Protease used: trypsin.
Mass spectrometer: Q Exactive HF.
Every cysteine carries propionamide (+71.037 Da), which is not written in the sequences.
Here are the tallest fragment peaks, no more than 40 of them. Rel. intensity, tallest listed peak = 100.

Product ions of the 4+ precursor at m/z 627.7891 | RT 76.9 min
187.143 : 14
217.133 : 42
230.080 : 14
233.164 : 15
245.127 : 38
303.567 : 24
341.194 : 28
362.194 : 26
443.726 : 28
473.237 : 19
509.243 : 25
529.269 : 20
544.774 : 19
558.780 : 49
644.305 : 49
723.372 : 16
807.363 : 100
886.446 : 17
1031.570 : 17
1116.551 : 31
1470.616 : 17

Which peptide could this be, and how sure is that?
{"PFIDLHYMVYM[Oxidation]FQYDSTHGK": 0.99}

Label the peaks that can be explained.
341.194,y3 +HGK
529.269,y5 +ST
644.305,y6 +D
807.363,y7 +Y
245.127,b2 +PF
473.237,b4 +ID
723.372,b6 +LH
362.194,b6++
886.446,b7 +Y
443.726,b7++
509.243,b8++ +M
1116.551,b9 +V
558.780,b9++
217.133,a2

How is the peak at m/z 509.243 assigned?
The peak at m/z 509.243 comes from b8++, that is, the first 8 residues (PFIDLHYM), charge 2+.